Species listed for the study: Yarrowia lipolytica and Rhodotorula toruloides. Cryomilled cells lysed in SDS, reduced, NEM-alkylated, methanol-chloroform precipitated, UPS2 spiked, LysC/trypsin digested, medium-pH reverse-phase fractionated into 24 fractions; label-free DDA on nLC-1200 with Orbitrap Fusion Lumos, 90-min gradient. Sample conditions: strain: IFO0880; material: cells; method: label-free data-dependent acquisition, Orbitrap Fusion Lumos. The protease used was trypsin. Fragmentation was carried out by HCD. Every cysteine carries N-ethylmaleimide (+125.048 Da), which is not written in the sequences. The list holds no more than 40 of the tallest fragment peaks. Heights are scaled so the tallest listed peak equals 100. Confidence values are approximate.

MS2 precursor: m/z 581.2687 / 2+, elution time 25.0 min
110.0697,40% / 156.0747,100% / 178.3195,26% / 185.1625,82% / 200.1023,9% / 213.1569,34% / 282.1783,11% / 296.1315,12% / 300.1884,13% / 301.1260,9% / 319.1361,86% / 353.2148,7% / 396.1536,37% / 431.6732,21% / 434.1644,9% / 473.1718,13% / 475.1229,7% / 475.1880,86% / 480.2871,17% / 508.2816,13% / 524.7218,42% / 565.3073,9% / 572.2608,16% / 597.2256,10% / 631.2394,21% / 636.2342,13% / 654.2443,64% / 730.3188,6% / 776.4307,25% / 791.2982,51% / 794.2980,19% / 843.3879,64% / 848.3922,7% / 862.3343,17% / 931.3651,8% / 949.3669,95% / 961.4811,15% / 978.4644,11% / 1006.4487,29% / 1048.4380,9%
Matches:
#1 IVSAHGYDYH, near certain
Mods: none
Precursor error: -1.9 ppm
Share of listed intensity explained: 87%
Bonds covered: 9 of 9
Termini: one end was not made by the enzyme
Matched peaks: 156.0747 [y1], 949.3669 [y8], 475.1880 [y8^2+], 319.1361 [y2], 185.1625 [a2], 654.2443 [y5], 843.3879 [b8], 791.2982 [y6], 524.7218 [y9^2+], 110.0697 [immonium H], 396.1536 [y6^2+], 213.1569 [b2], 1006.4487 [b9], 431.6732 [y7^2+], 862.3343 [y7], 480.2871 [a5], 572.2608 [p-H2O^2+], 300.1884 [b3], 473.1718 [HGYD internal], 508.2816 [b5], 636.2342 [y5-H2O], 296.1315 [SAH internal], 282.1783 [b3-H2O], 597.2256 [y4], 434.1644 [y3], 301.1260 [y2-H2O], 1048.4380 [y9], 565.3073 [b6], 931.3651 [y8-H2O], 353.2148 [b4-H2O]